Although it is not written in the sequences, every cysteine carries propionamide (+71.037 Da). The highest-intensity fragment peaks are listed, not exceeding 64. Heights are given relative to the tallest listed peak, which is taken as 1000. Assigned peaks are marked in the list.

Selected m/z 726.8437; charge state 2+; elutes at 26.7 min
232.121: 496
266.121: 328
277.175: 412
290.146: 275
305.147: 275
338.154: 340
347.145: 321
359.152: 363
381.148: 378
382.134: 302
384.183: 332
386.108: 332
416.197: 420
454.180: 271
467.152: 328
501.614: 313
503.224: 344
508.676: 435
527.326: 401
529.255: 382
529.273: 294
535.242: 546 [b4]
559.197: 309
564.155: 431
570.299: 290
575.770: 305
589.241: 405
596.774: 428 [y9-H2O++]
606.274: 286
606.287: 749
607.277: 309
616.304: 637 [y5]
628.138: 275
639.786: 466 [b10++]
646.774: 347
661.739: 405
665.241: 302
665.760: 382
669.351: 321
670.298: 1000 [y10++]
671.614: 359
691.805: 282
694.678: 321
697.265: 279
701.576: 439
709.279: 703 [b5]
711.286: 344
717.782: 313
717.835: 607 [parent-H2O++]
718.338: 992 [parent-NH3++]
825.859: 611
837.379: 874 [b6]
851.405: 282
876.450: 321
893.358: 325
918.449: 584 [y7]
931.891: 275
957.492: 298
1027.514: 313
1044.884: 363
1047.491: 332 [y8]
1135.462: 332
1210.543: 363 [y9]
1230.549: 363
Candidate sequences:
- IEYECKPNETR, probability 99%
Modifications: only the fixed ones
Elemental formula: C61H97N17O22S
Theoretical neutral mass: 1451.6715 Da
Explained intensity: 29%
Bonds covered: 7 of 10
Measured neutral mass: 1451.673 Da

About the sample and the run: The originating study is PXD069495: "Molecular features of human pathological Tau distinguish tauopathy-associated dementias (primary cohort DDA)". Taxon: Homo sapiens. Sample details: material: cerebral cortex; clinical group: chronic traumatic encephalopathy; extract: sarkosyl-insoluble fraction. Peptides were generated by digestion with trypsin. These spectra were measured on timsTOF Pro.